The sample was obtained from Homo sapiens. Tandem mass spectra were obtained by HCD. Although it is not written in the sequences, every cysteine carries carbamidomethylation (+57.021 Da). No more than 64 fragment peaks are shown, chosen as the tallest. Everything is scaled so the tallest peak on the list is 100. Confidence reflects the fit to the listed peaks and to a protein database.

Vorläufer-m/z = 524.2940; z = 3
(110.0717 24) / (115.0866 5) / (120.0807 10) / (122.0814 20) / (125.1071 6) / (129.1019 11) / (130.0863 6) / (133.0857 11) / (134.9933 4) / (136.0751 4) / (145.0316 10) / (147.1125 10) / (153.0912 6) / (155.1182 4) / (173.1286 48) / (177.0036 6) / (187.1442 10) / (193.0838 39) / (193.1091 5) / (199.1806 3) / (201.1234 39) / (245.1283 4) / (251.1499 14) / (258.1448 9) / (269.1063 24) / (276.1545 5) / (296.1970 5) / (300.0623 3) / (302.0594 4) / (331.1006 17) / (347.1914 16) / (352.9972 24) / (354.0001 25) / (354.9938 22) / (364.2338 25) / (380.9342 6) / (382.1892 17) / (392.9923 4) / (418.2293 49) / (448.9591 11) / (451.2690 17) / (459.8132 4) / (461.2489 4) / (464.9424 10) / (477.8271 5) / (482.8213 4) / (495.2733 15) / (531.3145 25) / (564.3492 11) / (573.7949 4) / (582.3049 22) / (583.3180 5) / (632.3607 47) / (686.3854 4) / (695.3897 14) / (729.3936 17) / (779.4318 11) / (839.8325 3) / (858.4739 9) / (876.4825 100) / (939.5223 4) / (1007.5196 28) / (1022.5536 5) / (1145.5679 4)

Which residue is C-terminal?
Lysine, symbol K.

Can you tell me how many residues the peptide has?
Number of residues: 14.

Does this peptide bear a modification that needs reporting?
Negative.

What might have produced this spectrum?
LSLLHMPFTIAAEK, probability 99%

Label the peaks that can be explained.
110.0717 -> immonium H; 120.0807 -> immonium F; 129.1019 -> y1-H2O; 130.0863 -> y1-NH3; 147.1125 -> y1; 173.1286 -> a2; 201.1234 -> b2; 245.1283 -> int. PF; 251.1499 -> int. LH; 258.1448 -> y2-H2O; 269.1063 -> int. HM; 276.1545 -> y2; 296.1970 -> b3-H2O; 347.1914 -> y3; 364.2338 -> int. LLH; 382.1892 -> int. LHM; 418.2293 -> y4; 451.2690 -> int. SLLH; 461.2489 -> b8-H2O++; 495.2733 -> int. LLHM; 531.3145 -> y5; 564.3492 -> b5; 632.3607 -> y6; 695.3897 -> b6; 729.3936 -> y13++; 779.4318 -> y7; 858.4739 -> y8-H2O; 876.4825 -> y8; 1007.5196 -> y9; 1022.5536 -> b9-H2O

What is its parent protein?
Antigen peptide transporter 2 (TAP2, Q03519), residues 295 to 308.

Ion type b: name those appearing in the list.
b2, b5 and b6.